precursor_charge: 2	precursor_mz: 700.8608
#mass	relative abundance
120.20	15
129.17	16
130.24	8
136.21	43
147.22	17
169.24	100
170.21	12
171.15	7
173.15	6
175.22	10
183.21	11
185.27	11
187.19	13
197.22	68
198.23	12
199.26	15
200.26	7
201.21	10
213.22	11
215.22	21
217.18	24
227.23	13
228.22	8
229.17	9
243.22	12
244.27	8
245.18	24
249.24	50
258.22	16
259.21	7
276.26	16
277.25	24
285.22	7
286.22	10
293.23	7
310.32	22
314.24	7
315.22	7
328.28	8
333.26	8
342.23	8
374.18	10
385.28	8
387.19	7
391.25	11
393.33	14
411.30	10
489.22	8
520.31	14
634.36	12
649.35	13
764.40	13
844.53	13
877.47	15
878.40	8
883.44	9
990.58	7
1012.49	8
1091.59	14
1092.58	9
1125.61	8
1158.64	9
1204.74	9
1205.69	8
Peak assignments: y1-H2O 129.17, y1 147.22, a2 169.24, b2 197.22, y2-H2O 258.22, y2 276.26, b3-NH3 293.23, b3 310.32, y3 391.25, b4-H2O 393.33, b4 411.30, y4 520.31, y5 649.35, y6 764.40, y7 877.47, y7 13C 878.40, y8 990.58, y9 1091.59, y9 13C 1092.58, b10 1125.61, y10 1204.74, y10 13C 1205.69
Shortlist:
#1 PVITIIDEEDEK 0.99
Molecular formula: C61H101N13O24
Precursor mass error: -0.9 ppm
Share of listed intensity explained: 44%
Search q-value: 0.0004
From protein: RNA-binding protein 25 isoform X1 (LOC408705, A0A7M7M0D7)
Neutral mass: 1399.707 Da
Residues the ladder does not order: P1-V2

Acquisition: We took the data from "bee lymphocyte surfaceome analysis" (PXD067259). The specimen is from Apis mellifera. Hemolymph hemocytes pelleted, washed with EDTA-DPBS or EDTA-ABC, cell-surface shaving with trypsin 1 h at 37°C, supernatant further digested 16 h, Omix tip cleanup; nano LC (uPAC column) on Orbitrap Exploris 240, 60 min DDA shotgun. Experimental condition: material: hemocytes; extract: cell-surface tryptic shaving peptides. Proteolytic enzyme: trypsin. Acquisition: HCD on Orbitrap Exploris 240. Fragments were measured at unit resolution, so match them within 0.5 m/z.